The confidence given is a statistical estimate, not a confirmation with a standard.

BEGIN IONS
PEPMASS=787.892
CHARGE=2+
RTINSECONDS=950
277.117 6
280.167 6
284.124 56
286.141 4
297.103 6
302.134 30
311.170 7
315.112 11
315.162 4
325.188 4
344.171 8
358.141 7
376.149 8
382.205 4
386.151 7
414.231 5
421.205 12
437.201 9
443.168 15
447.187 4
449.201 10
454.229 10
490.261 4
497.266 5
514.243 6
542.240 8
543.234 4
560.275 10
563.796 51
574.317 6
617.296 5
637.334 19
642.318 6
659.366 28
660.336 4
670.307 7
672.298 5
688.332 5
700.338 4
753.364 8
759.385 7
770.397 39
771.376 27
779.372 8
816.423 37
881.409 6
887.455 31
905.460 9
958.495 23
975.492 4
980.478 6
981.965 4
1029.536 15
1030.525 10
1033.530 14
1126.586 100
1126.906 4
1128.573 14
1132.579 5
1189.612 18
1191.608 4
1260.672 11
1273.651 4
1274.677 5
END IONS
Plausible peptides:
1) ATEFPAAAGGQGAAEVK (confident)
Mods: none
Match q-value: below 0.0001
Peaks accounted for: 574.317 y6; 759.385 y8; 816.423 y9; 887.455 y10; 958.495 y11; 1029.536 y12; 1126.586 y13; 563.796 y13^2+; 1273.651 y14; 637.334 y14^2+; 302.134 b3; 449.201 b4; 617.296 b6; 688.332 b7; 284.124 b3-H2O; 670.307 b7-H2O; 421.205 a4; 660.336 a7; 779.372 prec-NH3^2+; 277.117 EF internal; 311.170 PAAA internal

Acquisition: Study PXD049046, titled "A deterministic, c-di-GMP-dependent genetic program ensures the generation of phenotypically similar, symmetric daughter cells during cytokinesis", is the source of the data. Organism(s): Myxococcus xanthus. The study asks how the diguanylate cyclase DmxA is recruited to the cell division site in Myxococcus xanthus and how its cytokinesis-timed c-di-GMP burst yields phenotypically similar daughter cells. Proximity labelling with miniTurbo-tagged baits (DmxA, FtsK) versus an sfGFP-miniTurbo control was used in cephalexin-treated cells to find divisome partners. Sample conditions: material: cells; treatment: biotin 100 µM and cephalexin 35 µg/ml; time: 4 h; medium: 1% CTT liquid medium; extract: streptavidin enrichment of biotinylated proteins, on-bead tryptic digest. The digestion used trypsin. Acquired on Orbitrap Exploris 480 with HCD.